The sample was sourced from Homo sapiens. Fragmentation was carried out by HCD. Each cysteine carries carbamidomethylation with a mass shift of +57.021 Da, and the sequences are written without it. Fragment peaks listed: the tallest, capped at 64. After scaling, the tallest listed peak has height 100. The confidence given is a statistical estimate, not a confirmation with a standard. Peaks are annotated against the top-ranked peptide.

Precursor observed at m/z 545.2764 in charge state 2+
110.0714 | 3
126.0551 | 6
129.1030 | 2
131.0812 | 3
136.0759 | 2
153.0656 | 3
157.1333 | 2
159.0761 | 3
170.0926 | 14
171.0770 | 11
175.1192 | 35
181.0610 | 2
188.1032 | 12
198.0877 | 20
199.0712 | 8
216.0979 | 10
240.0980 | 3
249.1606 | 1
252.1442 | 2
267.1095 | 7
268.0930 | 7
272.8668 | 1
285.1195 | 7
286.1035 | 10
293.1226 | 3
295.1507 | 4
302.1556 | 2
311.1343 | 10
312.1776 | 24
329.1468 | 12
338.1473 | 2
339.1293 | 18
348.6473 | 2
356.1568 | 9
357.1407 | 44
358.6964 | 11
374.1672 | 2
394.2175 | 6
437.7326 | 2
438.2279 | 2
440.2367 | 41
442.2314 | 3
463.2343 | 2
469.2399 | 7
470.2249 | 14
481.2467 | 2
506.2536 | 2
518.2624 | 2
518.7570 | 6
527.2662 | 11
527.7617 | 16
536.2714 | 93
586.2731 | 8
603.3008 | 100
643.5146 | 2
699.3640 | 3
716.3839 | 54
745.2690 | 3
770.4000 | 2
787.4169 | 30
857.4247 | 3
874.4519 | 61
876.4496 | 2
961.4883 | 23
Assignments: y1+ = 175.1192 | y2+ = 312.1776 | y3+ = 440.2367 | y4+ = 603.3008 | y4++ = 302.1556 | y5+ = 716.3839 | y5++ = 358.6964 | y6+ = 787.4169 | y6++ = 394.2175 | y7+ = 874.4519 | y7++ = 437.7326 | y8+ = 961.4883 | y8++ = 481.2467 | b2+ = 216.0979 | b4+ = 374.1672 | y2-NH3+ = 295.1507 | y4-NH3+ = 586.2731 | y5-NH3+ = 699.3640 | y6-NH3+ = 770.4000 | y7-NH3+ = 857.4247 | b2-H2O+ = 198.0877 | b2-NH3+ = 199.0712 | b3-H2O+ = 285.1195 | b3-NH3+ = 286.1035 | b4-H2O+ = 356.1568 | b4-NH3+ = 357.1407 | b5-H2O+ = 469.2399 | b5-NH3+ = 470.2249 | a2+ = 188.1032 | p-H2O++ = 536.2714 | int(SA-CO) = 131.0812 | int(SA) = 159.0761 | imm H = 110.0714 | imm Y = 136.0759
Shortlist:
1. QSSALYQHR (confident, 99%)
Formula: C46H72N16O15
Precursor error: +1.8 ppm
Backbone bonds with an ion: 8 of 8
Protein match: Zinc finger protein 764 (ZNF764, Q96H86)
Observed mass: 1088.538 Da
Residues the ladder does not order: none